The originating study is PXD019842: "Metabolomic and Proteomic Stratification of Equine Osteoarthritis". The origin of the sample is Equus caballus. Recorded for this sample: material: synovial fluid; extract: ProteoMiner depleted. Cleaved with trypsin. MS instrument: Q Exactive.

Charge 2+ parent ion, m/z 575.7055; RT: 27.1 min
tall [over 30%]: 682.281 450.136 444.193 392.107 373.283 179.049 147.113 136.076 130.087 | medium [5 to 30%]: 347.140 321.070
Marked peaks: 179.049 y1 +C[+57.0215], 347.140 y3 +PA, 444.193 y4 +P, 321.070 b2 +C[+57.0215]C[+57.0215], 392.107 b3 +A
Likeliest peptide: C[+57.0215]C[+57.0215]AEADPPAC[+57.0215]
Confidence: confident
Modifications: carbamidomethylation on C1, carbamidomethylation on C2 and carbamidomethylation on C10
Monoisotopic mass: 1149.3889 Da
Precursor mass error: +6.5 ppm
Bonds covered: 5 of 9
Observed mass: 1149.396 Da
Cleavage: one end was not made by the enzyme
Order not fixed by the main ion series: E4-D6, P8-A9